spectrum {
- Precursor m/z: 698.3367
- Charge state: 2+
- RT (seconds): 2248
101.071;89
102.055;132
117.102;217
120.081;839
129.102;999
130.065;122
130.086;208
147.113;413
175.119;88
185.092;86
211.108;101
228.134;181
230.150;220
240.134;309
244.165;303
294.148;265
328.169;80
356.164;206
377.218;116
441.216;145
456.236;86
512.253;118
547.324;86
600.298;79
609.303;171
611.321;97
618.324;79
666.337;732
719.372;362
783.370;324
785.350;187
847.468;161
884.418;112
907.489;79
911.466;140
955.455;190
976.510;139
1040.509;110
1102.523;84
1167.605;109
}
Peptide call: C(pyrocam)LVEKGDVAFM(ox)K, 70%; or another sequence or form, 30%
Observed mass: 1394.659 Da
Matched peaks: 102.06 (Imm-E); 120.08 (Imm-F); 129.10 (y1-18); 130.09 (y1-17); 147.11 (y1); 230.15 (y2-64); 294.15 (y2); 328.17 (a3); 356.16 (b3); 377.22 (y3-64); 441.22 (y3); 456.24 (y8^2); 512.25 (y4); 547.32 (y5-64); 611.32 (y5); 618.32 (y11-17^2); 666.34 (precursor-64^2); 719.37 (y7-64); 783.37 (y7); 785.35 (b7); 847.47 (y8-64); 884.42 (b8); 911.47 (y8); 955.46 (b9); 976.51 (y9-64); 1040.51 (y9); 1102.52 (b10)

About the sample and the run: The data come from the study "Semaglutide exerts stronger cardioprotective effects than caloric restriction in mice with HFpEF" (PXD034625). Species of origin: Mus musculus. The sample: material: blood plasma. Peptides were produced with trypsin as the protease. Precursor fragmentation: HCD.